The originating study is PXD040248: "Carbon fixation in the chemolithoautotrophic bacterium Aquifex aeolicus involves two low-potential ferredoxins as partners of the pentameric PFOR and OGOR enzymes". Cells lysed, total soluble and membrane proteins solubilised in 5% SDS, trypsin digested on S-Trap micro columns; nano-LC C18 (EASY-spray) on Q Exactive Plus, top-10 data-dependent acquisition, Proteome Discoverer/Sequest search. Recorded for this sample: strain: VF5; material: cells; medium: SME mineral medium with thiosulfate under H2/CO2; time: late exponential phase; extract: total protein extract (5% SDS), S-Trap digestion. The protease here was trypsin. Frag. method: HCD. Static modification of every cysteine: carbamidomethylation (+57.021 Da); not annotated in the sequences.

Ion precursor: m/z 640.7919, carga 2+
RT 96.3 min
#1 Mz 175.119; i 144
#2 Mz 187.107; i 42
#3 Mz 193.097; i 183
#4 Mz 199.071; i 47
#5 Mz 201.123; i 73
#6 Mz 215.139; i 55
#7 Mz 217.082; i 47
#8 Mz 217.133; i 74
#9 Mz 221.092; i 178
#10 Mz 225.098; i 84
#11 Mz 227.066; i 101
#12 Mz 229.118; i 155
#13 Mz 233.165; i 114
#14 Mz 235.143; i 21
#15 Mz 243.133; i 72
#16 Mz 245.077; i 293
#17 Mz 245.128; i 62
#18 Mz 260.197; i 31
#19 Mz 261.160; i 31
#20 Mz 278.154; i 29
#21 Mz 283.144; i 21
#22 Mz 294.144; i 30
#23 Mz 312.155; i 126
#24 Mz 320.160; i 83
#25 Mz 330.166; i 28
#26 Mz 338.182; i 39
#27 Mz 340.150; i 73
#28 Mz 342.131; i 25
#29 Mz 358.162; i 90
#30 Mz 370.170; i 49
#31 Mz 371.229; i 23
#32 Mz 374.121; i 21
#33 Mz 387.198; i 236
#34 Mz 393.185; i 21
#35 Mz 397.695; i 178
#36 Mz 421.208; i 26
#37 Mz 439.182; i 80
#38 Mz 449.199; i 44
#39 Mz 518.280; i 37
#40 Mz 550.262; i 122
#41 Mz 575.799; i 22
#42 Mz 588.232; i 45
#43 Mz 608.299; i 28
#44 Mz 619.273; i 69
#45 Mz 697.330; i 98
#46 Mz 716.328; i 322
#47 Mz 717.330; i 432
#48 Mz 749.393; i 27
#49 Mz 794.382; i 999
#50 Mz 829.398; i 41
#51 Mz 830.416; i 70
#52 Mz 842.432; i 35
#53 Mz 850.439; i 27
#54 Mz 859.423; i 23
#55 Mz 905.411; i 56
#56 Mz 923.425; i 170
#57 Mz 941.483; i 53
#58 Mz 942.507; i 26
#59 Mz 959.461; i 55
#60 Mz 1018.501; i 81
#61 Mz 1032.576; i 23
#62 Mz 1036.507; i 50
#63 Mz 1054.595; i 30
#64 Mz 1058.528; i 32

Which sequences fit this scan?
EDIEPFYPDR
Conf.: 99%

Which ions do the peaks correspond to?
175.12 y1
201.12 int. DI-28
215.14 int. IE-28
217.08 a2
217.13 int. PF-28
227.07 b2-18
229.12 int. DI
243.13 int. IE
245.08 b2
245.13 int. PF
330.17 a3
340.15 b3-18
358.16 b3
370.17 y3-17
387.20 y3
397.70 y6^2+
550.26 y4
697.33 y5
794.38 y6
905.41 y7-18
923.43 y7
1018.50 y8-18
1036.51 y8